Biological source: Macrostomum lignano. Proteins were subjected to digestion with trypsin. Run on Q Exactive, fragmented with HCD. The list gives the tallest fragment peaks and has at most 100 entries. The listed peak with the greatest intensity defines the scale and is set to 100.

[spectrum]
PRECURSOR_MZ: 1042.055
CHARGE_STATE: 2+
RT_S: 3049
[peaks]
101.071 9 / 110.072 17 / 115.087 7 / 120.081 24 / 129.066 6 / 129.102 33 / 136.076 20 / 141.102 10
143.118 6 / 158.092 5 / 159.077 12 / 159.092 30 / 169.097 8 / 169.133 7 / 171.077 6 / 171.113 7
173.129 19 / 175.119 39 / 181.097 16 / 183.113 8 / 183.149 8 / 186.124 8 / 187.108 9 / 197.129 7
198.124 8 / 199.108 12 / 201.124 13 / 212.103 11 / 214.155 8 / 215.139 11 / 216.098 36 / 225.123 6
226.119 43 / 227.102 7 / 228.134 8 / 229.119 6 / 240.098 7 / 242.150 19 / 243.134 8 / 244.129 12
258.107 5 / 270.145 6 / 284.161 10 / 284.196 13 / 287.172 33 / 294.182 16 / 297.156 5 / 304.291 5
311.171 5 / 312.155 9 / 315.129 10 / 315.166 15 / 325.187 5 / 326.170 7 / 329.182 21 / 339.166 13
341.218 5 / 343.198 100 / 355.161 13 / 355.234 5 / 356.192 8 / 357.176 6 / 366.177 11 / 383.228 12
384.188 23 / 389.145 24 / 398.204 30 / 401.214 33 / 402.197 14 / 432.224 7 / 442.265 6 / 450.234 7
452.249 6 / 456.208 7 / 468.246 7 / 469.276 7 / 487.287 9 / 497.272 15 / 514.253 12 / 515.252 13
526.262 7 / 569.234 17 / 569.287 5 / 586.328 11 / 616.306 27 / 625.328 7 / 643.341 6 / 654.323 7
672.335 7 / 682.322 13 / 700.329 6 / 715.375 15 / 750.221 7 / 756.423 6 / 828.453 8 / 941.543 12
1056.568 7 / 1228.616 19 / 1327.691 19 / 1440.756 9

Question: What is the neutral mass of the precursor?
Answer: 2082.095 Da, calculated as (m/z − 1.00728) × 2.

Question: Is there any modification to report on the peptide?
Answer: None.

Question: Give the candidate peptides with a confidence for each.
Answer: TGGVSIQIVGDDLLVTNPER
Estimated probability: 0.99
Close rivals: n/a

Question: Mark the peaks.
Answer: Q immonium at 101.07 | y1-NH3 at 158.09 | b2 at 159.08 | y1 at 175.12 | b3 at 216.10 | GVS-H2O internal at 226.12 | GVS internal at 244.13 | a4 at 287.17 | b4-H2O at 297.16 | SIQ-H2O internal at 311.17 | b4 at 315.17 | SIQ internal at 329.18 | QIV internal at 341.22 | IQI internal at 355.23 | b5-H2O at 384.19 | y3 at 401.21 | b5 at 402.20 | SIQI internal at 442.27 | b6-H2O at 497.27 | y4 at 515.25 | y5 at 616.31 | b7-H2O at 625.33 | b7 at 643.34 | y6 at 715.38 | b8 at 756.42 | y7 at 828.45 | y8 at 941.54 | y9 at 1056.57 | y11 at 1228.62 | y12 at 1327.69 | y13 at 1440.76

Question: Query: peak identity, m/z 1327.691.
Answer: You are looking at y12 at m/z 1327.691, which corresponds to the last 12 residues (VGDDLLVTNPER), charge 1+.